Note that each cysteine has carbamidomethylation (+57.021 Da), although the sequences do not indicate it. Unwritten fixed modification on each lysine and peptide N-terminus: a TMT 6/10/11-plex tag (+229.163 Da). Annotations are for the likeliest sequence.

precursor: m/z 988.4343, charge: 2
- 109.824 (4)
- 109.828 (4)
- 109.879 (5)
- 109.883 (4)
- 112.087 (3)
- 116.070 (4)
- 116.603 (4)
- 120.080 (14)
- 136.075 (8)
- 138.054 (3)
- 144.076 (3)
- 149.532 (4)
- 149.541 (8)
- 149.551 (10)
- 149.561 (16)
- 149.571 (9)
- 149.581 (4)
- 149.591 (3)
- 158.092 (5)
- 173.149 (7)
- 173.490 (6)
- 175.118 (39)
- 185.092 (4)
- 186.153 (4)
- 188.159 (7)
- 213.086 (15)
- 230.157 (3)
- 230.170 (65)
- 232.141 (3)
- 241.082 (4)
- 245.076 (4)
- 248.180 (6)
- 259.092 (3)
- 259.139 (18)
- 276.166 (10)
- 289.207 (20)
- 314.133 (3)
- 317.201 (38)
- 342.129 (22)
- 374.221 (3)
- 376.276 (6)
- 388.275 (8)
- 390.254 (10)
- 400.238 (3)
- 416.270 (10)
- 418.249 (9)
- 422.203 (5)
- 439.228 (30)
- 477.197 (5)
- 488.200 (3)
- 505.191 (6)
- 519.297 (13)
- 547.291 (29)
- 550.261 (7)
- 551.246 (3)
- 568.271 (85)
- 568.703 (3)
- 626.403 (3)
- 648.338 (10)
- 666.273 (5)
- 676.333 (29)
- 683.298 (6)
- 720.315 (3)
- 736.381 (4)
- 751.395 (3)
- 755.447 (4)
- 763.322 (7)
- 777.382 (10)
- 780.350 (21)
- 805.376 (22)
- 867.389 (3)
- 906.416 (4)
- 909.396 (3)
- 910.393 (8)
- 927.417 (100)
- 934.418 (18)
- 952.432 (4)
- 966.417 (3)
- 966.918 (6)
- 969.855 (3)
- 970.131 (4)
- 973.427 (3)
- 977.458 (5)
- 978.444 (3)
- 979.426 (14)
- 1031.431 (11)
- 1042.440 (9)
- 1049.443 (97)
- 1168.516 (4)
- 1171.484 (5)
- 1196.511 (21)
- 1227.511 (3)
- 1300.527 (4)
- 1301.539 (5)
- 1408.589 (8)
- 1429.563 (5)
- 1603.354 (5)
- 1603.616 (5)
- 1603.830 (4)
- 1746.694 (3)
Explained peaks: 927.417 -> y7; 1049.443 -> b7; 568.271 -> y4; 230.170 -> intact tag; 175.118 -> y1; 317.201 -> b1; 439.228 -> y3; 547.291 -> b3; 676.333 -> b4; 342.129 -> PDE internal; 805.376 -> b5; 780.350 -> y6; 1196.511 -> b8; 289.207 -> a1; 934.418 -> b6; 259.139 -> y2-NH3; 213.086 -> PD internal; 120.080 -> imm(F); 979.426 -> p-H2O^2+; 519.297 -> a3; 1031.431 -> b7-H2O; 390.254 -> a2; 648.338 -> a4; 777.382 -> a5; 276.166 -> y2; 1042.440 -> y8; 418.249 -> b2; 1408.589 -> b10; 136.075 -> imm(Y); 910.393 -> y7-NH3; 763.322 -> y6-NH3; 550.261 -> y4-H2O; 505.191 -> PDEY internal; 683.298 -> y5; 1171.484 -> y9; 666.273 -> y5-NH3; 158.092 -> y1-NH3; 422.203 -> y3-NH3; 1301.539 -> y10 M+1; 1429.563 -> y11; 185.092 -> PD-CO internal; 1168.516 -> a8; 241.082 -> EE-H2O internal; 1300.527 -> y10; 245.076 -> ED internal; 400.238 -> b2-H2O; 259.092 -> EE internal; 551.246 -> y4-NH3; 112.087 -> imm(R-NH3)
Peptide: STEEEEDFPDEYTR (very strong)
PTMs: only the fixed ones | Elemental formula: C81[13C]4H123N18[15N]O35 | Calculated mass: 1974.8534 Da | Mass error: +0.4 ppm | Explained intensity: 79% | Bonds covered: 13 of 13 | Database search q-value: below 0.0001 | Order not fixed by the main ion series: none

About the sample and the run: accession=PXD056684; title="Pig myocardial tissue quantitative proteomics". The analysed material came from Sus scrofa domesticus. Sample conditions: strain: Large White; material: myocardial tissue. The peptides result from digestion with trypsin. Fragmentation was carried out by HCD, with Orbitrap Fusion as the instrument.